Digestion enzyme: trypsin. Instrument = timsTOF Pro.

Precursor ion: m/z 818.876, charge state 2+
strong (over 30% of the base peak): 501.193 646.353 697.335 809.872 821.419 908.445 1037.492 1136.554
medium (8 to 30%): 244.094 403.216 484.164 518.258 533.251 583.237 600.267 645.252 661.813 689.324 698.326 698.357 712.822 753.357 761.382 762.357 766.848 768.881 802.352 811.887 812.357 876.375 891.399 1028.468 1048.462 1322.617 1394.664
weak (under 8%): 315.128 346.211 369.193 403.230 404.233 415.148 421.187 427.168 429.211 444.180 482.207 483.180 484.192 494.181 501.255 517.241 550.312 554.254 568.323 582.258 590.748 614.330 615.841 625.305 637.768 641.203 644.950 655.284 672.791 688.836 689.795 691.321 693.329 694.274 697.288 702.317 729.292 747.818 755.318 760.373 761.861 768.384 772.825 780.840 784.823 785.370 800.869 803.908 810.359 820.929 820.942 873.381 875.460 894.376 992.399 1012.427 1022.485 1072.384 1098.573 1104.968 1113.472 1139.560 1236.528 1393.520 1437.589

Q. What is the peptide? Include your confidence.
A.
* NEAGEVEFDKN[+0.9840]GQAK 98%

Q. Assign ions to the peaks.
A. 244.094 (b2), 315.128 (b3), 346.211 (y3), 403.230 (y4), 429.211 (internal-KN[+0.9840]GQ), 483.180 (b5-H2O), 484.164 (b5-NH3), 501.193 (b5), 518.258 (y5), 582.258 (b6-H2O), 583.237 (b6-NH3), 600.267 (b6), 637.768 (b12-NH3^2+), 646.353 (y6), 661.813 (y12^2+), 697.335 (y13^2+), 729.292 (b7), 761.382 (y7), 761.861 (y14^2+), 809.872 (precursor-H2O^2+), 810.359 (precursor-NH3^2+), 876.375 (b8), 908.445 (y8), 1037.492 (y9), 1136.554 (y10), 1322.617 (y12)